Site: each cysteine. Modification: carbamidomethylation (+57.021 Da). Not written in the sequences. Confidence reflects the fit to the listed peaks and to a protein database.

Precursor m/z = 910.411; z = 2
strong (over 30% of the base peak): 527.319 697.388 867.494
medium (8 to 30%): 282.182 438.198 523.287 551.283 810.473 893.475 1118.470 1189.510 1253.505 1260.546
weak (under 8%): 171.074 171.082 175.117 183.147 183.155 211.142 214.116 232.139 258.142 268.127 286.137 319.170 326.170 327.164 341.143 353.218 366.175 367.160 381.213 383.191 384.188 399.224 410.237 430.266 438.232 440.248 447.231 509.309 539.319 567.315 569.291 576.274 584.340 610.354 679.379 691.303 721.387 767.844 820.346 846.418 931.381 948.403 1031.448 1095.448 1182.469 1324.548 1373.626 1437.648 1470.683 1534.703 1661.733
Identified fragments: y1 175.117; y2 232.139; y3 319.170; y4 447.231; y5 576.274; y6 691.303; y7 820.346; y8 948.403; y9 1095.448; y10 1182.469; y11 1253.505; y12 1324.548; y13 1437.648; y14 1534.703; y14(2+) 767.844; b3 286.137; b4 383.191; b6 567.315; y8-NH3 931.381; y10-CH4SO 1118.470; y11-CH4SO 1189.510; y12-CH4SO 1260.546; y13-CH4SO 1373.626; y14-CH4SO 1470.683; b3-H2O 268.127; a3 258.142; a6 539.319
Hits:
1. DGLPLAASM(+15.99)QEDEQSGR [90%]
Modified residues: oxidation on M9
Calculated monoisotopic mass: 1818.8054 Da
Observed mass: 1818.807 Da
Stretches of unproven order: D1-L3

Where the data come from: Sampled organism(s): Homo sapiens. Recorded for this sample: clinical group: histologically normal; time: fetal; material: liver; extract: basic reversed-phase peptide fractionation; method: basic reversed-phase fractionation, LTQ Orbitrap Elite; fraction: 21. The data were collected using HCD fragmentation.